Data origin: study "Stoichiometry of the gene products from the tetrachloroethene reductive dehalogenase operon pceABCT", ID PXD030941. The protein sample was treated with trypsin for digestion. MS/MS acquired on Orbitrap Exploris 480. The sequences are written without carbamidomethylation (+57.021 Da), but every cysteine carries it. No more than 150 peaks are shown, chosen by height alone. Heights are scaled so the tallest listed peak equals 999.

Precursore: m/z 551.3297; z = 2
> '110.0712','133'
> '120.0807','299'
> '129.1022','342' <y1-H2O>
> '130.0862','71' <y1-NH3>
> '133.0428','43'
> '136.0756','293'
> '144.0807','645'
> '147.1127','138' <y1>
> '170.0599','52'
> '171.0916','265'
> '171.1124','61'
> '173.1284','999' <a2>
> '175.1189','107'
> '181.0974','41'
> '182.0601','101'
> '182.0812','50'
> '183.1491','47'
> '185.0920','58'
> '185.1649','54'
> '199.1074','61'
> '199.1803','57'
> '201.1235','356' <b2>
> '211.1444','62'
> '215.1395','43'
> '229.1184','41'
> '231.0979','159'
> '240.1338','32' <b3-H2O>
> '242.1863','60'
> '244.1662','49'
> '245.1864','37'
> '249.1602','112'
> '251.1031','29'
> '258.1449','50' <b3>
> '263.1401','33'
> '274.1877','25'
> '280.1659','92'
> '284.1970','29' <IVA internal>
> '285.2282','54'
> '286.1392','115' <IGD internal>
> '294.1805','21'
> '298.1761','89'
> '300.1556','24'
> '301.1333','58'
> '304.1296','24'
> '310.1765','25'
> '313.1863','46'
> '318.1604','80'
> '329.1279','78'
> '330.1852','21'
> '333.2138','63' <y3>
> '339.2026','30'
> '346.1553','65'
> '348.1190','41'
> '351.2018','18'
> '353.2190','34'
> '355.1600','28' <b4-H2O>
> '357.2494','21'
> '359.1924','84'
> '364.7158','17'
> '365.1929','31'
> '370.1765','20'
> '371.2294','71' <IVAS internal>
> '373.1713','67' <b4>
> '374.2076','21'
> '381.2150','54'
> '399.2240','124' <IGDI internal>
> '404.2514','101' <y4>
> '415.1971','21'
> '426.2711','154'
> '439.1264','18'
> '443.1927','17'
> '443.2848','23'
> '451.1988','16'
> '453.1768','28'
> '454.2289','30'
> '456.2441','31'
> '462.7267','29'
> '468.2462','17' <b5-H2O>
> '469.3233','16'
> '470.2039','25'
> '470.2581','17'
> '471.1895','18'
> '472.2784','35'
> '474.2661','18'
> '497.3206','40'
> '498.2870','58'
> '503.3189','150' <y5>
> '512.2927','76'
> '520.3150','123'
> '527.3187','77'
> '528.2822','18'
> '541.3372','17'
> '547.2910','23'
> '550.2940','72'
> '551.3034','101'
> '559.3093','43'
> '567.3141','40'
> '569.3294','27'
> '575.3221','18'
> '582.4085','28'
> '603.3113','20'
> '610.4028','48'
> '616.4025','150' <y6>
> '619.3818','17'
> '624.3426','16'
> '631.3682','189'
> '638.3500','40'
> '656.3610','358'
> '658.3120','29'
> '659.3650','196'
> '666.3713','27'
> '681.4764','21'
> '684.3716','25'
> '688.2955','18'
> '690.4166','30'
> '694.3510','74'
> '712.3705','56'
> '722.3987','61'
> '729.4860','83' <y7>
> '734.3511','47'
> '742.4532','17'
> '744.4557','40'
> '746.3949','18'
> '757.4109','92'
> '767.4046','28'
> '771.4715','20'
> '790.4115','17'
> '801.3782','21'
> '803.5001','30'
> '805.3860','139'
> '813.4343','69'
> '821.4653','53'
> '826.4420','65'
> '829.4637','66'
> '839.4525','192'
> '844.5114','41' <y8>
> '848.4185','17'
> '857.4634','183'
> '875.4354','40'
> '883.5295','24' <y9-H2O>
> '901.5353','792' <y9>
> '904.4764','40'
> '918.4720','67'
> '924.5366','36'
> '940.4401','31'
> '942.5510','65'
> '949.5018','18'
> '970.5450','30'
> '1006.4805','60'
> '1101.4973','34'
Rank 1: SIGDIIVASVK (confident)
Formula: C49H88N12O16
Precursor mass error: +0.7 ppm
Matched intensity: 32%
Backbone bonds with an ion: 8 of 10
Stretches of unproven order: S1-I2, S9-V10